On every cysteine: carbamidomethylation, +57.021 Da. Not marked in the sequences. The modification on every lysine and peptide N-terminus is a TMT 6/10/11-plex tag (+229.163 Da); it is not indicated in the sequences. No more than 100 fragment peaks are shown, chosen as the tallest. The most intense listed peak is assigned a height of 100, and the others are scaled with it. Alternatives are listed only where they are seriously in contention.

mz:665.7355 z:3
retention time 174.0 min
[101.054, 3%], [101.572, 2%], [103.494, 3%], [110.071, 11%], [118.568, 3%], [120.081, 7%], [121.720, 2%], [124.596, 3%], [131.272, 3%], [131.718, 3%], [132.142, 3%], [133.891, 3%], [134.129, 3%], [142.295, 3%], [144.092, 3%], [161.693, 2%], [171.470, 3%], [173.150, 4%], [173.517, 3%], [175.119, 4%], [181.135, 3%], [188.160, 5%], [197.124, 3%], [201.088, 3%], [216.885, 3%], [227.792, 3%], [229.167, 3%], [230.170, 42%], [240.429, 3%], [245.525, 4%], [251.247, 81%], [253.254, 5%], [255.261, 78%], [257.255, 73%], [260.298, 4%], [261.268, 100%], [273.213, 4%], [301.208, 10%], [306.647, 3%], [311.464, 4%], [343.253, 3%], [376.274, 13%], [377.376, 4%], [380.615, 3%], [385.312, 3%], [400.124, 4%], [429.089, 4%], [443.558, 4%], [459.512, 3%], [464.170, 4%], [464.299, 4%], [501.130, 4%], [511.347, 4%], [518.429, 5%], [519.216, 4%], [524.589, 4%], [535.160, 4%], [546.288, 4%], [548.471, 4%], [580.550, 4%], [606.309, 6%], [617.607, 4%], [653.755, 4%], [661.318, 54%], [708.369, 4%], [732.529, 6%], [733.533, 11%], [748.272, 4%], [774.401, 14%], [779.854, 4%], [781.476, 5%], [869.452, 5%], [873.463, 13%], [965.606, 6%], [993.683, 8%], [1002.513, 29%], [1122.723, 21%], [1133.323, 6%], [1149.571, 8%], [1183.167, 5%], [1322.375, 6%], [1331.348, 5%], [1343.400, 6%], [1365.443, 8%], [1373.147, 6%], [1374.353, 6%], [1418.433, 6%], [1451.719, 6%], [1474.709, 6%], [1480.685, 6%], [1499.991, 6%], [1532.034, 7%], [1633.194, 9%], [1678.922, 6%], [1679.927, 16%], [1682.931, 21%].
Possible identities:
1. AMNDLVEFLKK, firm, 99%
Chemical formula: C83[13C]12H158N17[15N]3O23S
Theoretical neutral mass: 1994.1843 Da
Precursor mass error: +0.2 ppm
Backbone bonds with an ion: 9 of 10
Protein match: Neutral cholesterol ester hydrolase 1 (MGAL_10B029108, A0A8B6DVU5)
Protein positions: 434-444
Protein's organism: Mytilus galloprovincialis
Residues the ladder does not order: M2-N3
What each peak is:
F immonium 120.08
intact tag 230.17
a1 273.21
b1 301.21
y1 376.27
b3 546.29
b4 661.32
y2 733.53
b5 774.40
b6 873.46
y4 993.68
b7 1002.51
y5 1122.72
b8 1149.57

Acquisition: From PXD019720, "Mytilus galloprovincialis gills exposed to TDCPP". Sample organism: Mytilus galloprovincialis. Experimental condition: run type: fraction series; material: gills; mixed conditions: control, solvent control (acetone) and TDCPP 10 µg/L at 7 and 28 days; extract: high pH reversed-phase peptide fraction; fraction: fraction 7. The protease used was trypsin. These spectra were measured on LTQ Orbitrap Elite.